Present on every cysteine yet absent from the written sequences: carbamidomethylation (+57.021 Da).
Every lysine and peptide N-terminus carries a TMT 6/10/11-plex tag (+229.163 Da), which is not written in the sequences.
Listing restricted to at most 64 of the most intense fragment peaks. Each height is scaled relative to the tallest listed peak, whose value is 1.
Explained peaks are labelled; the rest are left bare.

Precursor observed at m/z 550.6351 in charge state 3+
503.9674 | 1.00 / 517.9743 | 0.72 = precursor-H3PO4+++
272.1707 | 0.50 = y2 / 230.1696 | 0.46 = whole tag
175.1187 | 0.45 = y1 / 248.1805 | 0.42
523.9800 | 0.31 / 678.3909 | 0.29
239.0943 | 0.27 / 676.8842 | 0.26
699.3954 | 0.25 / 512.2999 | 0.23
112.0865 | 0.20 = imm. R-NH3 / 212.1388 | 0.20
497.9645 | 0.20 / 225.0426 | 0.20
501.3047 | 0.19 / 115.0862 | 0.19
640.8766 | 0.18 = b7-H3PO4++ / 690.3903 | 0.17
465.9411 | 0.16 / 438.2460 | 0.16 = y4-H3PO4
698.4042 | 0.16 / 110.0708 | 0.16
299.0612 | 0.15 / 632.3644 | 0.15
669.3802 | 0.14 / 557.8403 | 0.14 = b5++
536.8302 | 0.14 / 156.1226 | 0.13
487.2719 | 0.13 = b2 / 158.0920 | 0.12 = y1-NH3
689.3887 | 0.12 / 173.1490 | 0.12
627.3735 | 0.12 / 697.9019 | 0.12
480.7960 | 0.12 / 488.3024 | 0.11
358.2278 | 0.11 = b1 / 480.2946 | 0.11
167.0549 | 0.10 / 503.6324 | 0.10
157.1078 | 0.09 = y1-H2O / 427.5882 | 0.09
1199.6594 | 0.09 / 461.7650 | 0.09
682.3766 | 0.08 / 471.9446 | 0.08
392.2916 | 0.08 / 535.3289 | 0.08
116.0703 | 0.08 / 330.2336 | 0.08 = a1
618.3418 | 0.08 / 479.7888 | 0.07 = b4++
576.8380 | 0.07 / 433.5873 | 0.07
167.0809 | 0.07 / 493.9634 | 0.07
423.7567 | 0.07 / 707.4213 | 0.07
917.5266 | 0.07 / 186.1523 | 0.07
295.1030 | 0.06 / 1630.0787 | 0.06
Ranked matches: {"QENKRPS(ph)PR": 0.99}
Modified residues: phosphorylation on S7; Theoretical neutral mass: 1648.8816 Da; Matched intensity: 31%; Cleavages seen: 6 of 8; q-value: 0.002; Protein: DDB1- and CUL4-associated factor 1 (DCAF1, Q9Y4B6); Location: 191-199; Neutral mass: 1648.883 Da

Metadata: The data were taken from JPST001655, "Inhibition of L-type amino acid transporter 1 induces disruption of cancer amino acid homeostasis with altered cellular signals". Material from Homo sapiens was analysed. Conditions of this sample: material: biliary tract cancer cells; strain: KKU-100; time: 15 min; extract: Fe(III)-IMAC phosphopeptide enrichment. Enzyme used for proteolysis: trypsin. MS instrument: Q Exactive.